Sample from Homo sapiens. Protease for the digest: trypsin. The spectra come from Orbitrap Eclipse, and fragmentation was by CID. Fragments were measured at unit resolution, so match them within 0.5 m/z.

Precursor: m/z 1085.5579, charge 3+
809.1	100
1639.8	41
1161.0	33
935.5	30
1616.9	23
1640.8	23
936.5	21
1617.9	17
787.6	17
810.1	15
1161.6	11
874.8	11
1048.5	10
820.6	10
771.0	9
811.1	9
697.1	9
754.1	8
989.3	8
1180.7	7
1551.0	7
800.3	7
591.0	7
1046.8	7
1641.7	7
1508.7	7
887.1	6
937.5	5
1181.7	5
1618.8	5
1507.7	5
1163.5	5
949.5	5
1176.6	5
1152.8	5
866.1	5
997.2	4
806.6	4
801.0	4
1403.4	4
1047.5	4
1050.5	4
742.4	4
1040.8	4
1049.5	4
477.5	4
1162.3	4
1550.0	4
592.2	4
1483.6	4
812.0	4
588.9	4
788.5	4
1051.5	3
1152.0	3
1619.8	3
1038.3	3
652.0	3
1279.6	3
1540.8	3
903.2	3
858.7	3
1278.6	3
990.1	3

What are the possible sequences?
[+304.2071]-K[+304.2071]TDLNPDNLQGGDDLDPNYVLSSR
Confidence in the match: 0.90

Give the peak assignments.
[(1161.0, "b16²⁺"), (935.5, "y8"), (936.5, "y8 M+1"), (874.8, "b10²⁺ or y16²⁺"), (1048.5, "b4-H2O"), (820.6, "b2-H2O or y7-H2O"), (697.1, "b7²⁺ or y12²⁺"), (754.1, "b8²⁺"), (1180.7, "b5"), (591.0, "b5²⁺"), (1046.8, "b14²⁺"), (1181.7, "b5 M+1"), (1507.7, "y14"), (1163.5, "y10"), (1050.5, "y9"), (477.5, "b3²⁺"), (1051.5, "y9 M+1"), (1540.8, "b23²⁺"), (1278.6, "y11")]

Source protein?
Creatine kinase B-type (CKB, P12277), residues 107 to 130.